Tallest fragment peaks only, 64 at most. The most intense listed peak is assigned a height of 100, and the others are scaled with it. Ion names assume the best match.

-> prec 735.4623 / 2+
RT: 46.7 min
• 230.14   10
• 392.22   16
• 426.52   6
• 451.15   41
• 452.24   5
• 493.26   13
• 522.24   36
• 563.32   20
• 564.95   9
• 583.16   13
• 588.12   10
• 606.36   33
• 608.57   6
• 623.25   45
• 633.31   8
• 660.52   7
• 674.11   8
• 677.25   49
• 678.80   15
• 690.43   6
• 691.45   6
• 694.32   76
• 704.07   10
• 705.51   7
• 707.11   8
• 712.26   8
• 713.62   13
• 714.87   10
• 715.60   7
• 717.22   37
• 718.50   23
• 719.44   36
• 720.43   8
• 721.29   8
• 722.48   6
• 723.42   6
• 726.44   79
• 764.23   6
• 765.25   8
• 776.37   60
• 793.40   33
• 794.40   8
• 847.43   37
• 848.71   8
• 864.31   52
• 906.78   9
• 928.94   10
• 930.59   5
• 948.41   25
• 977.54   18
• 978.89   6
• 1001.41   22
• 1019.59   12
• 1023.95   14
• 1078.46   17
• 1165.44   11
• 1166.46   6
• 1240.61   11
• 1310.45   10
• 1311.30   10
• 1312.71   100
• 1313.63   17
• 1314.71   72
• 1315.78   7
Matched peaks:
m/z 451.15: y1 +K[+304.2071]
m/z 522.24: y2 +A
m/z 623.25: y3 +T
m/z 694.32: y4 +A
m/z 793.40: y5 +V
m/z 864.31: y6 +A
m/z 977.54: y7 +I
m/z 1078.46: y8 +T
m/z 392.22: b1 +[+304.2071]-S
m/z 493.26: b2 +T
m/z 606.36: b3 +I
m/z 677.25: b4 +A
m/z 776.37: b5 +V
m/z 847.43: b6 +A
m/z 948.41: b7 +T
m/z 1019.59: b8 +A
m/z 588.12: b3-H2O
m/z 930.59: b7-H2O
m/z 1001.41: b8-H2O
m/z 726.44: prec-H2O(2+)
m/z 452.24: y1+i
m/z 794.40: y5+i
Peptide call: [+304.2071]-STIAVATAK[+304.2071], probability 99%
PTMs: a TMTpro tag on the N-terminus and a TMTpro tag on K9; Theoretical neutral mass: 1468.9110 Da; Bonds covered: 8 of 8; From protein: Titin (TTN, Q8WZ42); Species: Homo sapiens

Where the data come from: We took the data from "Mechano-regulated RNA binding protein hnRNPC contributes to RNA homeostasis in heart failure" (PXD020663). Organism(s): Homo sapiens. Proteolytic enzyme: trypsin. Precursors were fragmented using CID; instrument: Orbitrap Fusion Lumos. Fragments were measured at unit resolution, so match them within 0.5 m/z.